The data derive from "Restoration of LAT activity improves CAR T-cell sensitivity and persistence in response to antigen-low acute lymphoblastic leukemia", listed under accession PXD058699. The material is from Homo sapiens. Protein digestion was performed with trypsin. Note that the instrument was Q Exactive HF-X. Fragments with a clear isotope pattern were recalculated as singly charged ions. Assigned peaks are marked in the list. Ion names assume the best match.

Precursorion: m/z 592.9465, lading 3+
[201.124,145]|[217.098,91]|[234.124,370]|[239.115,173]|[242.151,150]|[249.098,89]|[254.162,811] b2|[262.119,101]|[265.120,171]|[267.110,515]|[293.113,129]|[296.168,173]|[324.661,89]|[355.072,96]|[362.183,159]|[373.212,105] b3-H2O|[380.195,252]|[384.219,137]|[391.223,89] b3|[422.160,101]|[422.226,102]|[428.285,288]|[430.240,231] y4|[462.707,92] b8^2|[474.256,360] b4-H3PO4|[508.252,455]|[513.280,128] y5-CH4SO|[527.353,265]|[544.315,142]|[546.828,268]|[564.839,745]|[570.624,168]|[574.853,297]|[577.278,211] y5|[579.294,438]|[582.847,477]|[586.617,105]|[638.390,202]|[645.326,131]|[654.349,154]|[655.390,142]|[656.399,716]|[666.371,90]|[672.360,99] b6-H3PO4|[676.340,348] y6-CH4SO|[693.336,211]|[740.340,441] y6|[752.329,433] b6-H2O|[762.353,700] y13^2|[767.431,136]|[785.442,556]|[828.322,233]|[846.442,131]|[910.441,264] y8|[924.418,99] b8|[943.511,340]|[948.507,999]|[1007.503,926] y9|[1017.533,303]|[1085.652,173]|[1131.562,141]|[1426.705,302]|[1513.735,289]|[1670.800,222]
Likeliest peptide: RPHT[+79.9663]PTPGIYM[+15.9949]GRPT
Est. probability: 95%
Precursor error: -0.1 ppm; Source protein: Transformer-2 protein homolog beta (TRA2B, P62995); Position in protein: 198-212; Order taken from the database: R1-P2, T4-T6, G12-T15